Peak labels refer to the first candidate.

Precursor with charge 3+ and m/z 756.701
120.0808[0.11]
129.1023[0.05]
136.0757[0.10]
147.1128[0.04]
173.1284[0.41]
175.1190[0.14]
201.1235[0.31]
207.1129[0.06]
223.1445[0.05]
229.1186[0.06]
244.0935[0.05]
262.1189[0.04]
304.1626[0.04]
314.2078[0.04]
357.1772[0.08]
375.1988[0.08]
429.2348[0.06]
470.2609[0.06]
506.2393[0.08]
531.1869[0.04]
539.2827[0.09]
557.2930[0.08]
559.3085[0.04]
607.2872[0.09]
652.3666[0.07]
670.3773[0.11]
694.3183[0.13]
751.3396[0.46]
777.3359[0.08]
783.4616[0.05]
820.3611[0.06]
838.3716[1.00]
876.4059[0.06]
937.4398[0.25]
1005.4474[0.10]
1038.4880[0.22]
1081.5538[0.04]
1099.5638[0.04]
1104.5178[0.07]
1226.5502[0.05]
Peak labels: 175.1190 y1, 304.1626 y2, 375.1988 y3, 506.2393 y4, 607.2872 y5, 694.3183 y6, 751.3396 y7, 838.3716 y8, 937.4398 y9, 1038.4880 y10, 1226.5502 y12, 201.1235 b2, 314.2078 b3, 429.2348 b4, 557.2930 b6, 670.3773 b7, 783.4616 b8, 1099.5638 b12, 820.3611 y8-18, 876.4059 y18-17(2+), 539.2827 b6-18, 652.3666 b7-18, 1081.5538 b12-18, 173.1284 a2, 229.1186 int(LD), 244.0935 int(DAG), 357.1772 int(LDAG)
Peptide call: SLLDAGLIDGSGMTVSGSTMAER, 99%
Modified residues: none | Calculated mass: 2267.0773 Da | Share of listed intensity explained: 83% | Backbone bonds with an ion: 18 of 22 | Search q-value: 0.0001 | Residues whose order the peaks leave open: S1-L2, A5-G6, D9-S11

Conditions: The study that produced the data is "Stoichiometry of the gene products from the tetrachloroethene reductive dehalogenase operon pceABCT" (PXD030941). Source organism: Dehalobacter restrictus. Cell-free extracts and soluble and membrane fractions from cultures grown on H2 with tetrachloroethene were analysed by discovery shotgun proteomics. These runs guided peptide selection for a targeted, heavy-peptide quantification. Peptides were produced with trypsin as the protease. Peptides were fragmented with HCD and the spectra were recorded on Orbitrap Exploris 480.